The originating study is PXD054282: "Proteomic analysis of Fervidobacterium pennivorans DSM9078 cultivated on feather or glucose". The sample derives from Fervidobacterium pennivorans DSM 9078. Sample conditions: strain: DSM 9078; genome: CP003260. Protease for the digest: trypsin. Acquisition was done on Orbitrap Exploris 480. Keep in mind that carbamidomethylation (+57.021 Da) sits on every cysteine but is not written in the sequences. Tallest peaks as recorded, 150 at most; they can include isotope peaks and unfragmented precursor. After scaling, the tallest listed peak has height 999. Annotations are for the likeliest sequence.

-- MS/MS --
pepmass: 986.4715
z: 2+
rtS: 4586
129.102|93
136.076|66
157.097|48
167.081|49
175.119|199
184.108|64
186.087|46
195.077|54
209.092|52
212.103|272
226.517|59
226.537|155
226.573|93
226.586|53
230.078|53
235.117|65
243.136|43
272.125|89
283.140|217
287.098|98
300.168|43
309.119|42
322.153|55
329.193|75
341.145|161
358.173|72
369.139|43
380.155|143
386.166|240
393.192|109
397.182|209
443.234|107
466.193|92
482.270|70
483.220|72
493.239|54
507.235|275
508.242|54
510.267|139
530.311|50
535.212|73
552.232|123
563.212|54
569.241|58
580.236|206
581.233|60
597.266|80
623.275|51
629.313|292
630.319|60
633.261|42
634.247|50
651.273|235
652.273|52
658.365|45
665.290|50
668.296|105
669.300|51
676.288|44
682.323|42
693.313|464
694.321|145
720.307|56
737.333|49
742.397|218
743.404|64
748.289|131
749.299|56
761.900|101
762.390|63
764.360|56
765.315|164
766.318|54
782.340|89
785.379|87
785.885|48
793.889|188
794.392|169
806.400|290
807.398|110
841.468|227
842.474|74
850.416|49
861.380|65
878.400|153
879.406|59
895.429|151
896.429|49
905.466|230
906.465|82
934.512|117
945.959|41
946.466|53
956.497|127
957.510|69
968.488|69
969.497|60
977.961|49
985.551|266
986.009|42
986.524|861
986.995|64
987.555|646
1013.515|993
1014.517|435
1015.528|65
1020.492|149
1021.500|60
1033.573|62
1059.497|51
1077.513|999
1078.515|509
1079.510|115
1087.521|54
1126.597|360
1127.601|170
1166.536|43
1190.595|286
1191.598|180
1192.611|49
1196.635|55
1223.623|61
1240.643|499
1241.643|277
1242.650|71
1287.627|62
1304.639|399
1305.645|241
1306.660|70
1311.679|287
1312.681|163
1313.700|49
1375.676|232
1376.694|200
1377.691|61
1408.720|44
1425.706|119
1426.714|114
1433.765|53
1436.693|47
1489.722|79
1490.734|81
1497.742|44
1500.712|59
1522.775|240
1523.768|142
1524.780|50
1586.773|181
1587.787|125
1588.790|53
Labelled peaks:
1077.513  y9+
1013.515  y9-CH4SO+
1078.515  y9+ M+1
1240.643  y11-CH4SO+
693.313  y5+
1014.517  y9-CH4SO+ M+1
1304.639  y11+
1126.597  y10-CH4SO+
629.313  y5-CH4SO+
806.400  y6+
1311.679  y12-CH4SO+
1190.595  y10+
1241.643  y11-CH4SO+ M+1
507.235  y4+
212.103  int NP
1305.645  y11+ M+1
386.166  b4+
1522.775  y14-CH4SO+
651.273  b7-NH3+
1375.676  y12+
905.466  y7+
841.468  y7-CH4SO+
742.397  y6-CH4SO+
283.140  int PNA
397.182  int NPNA
580.236  b6-NH3+
175.119  y1+
793.889  y14++
1586.773  y14+
1191.598  y10+ M+1
1127.601  y10-CH4SO+ M+1
794.392  y14++ M+1
765.315  b8-NH3+
1312.681  y12-CH4SO+ M+1
878.400  b9-NH3+
895.429  b9+
1020.492  y8+
694.321  y5+ M+1
1523.768  y14-CH4SO+ M+1
510.267  int PNANI
956.497  y8-CH4SO+
1587.787  y14+ M+1
1079.510  y9+ M+2
807.398  y6+ M+1
393.192  y3+
443.234  y4-CH4SO+
668.296  b7+
287.098  int GDN
129.102  a2+
466.193  b5-NH3+
272.125  b3+
782.340  b8+
785.379  y14-NH3++
906.465  y7+ M+1
1490.734  y13+ M+1
597.266  b6+
1489.722  y13+
329.193  y3-CH4SO+
842.474  y7-CH4SO+ M+1
358.173  a4+
483.220  b5+
1242.650  y11-CH4SO+ M+2
1306.660  y11+ M+2
1015.528  y9-CH4SO+ M+2
184.108  int NP-CO
743.404  y6-CH4SO+ M+1
1021.500  y8+ M+1
630.319  y5-CH4SO+ M+1
879.406  b9-NH3+ M+1
322.153  y2+
508.242  y4+ M+1
766.318  b8-NH3+ M+1
230.078  int DN
1588.790  y14+ M+2
652.273  b7-NH3+ M+1
669.300  b7+ M+1
1059.497  y9-H2O+
1524.780  y14-CH4SO+ M+2
977.961  parent-NH3++
1192.611  y10+ M+2
896.429  b9+ M+1
157.097  b2+
785.885  y14-NH3++ M+1
186.087  int NA
676.288  y5-NH3+
300.168  int IW
1166.536  b12+
369.139  b4-NH3+
Candidate: VGDNPNANIGDVIWNAM[+15.9949]R
How sure: firm, 99%
Modified residues: oxidation on M17
Chemical formula: C83H130N26O28S
Calculated mass: 1970.9269 Da
Error: +0.8 ppm
Source protein: Carbohydrate ABC transporter substrate-binding protein, CUT1 family (Ferpe_0815, H9UBN8)
Location: 385-402
Organism: Fervidobacterium pennivorans
Neutral mass: 1970.928 Da
Order not shown by the fragments: V1-G2